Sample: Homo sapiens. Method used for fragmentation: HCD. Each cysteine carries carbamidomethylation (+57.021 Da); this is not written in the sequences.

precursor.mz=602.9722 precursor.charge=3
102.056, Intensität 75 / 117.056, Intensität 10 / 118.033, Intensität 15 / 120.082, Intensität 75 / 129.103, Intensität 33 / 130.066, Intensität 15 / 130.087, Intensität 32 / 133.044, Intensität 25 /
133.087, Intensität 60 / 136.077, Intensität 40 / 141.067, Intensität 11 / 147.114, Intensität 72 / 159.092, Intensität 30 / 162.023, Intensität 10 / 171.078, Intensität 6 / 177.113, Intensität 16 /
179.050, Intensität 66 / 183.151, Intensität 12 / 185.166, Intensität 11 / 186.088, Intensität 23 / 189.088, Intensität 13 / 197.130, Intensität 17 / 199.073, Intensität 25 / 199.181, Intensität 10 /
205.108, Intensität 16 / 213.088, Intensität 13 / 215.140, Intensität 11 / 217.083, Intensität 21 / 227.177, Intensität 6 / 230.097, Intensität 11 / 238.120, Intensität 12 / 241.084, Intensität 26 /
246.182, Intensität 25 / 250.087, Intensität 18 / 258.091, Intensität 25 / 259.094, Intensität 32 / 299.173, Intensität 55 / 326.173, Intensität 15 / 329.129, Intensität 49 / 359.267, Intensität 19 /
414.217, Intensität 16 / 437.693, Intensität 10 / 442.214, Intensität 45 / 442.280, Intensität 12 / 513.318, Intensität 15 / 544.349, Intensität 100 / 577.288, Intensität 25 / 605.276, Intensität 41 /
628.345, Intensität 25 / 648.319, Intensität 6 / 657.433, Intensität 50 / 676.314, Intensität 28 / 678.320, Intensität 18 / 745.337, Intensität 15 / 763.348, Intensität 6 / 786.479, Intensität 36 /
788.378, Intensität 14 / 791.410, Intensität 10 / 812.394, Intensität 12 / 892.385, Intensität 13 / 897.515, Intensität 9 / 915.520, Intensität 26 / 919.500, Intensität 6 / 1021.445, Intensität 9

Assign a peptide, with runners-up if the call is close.
PCALYASEEEIGQLVK, probability 99%

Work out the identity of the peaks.
147.114	y1 +K
246.182	y2 +V
359.267	y3 +L
544.349	y5 +GQ
657.433	y6 +I
786.479	y7 +E
915.520	y8 +E
258.091	b2 +PC
329.129	b3 +A
442.214	b4 +L
605.276	b5 +Y
676.314	b6 +A
763.348	b7 +S
892.385	b8 +E
129.103	y1-18
130.087	y1-17
897.515	y8-18
745.337	b7-18
230.097	a2
414.217	a4
577.288	a5
648.319	a6
186.088	int(GQ)
189.088	int(SE-28)
199.073	int(SE-18)
217.083	int(SE)
241.084	int(EE-18)
259.094	int(EE)
299.173	int(IGQ)
102.056	imm E
133.044	imm C(cam)
136.077	imm Y

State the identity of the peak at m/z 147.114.
The peak at m/z 147.114 is assigned to y1, which represents the last residue (K), charge 1+.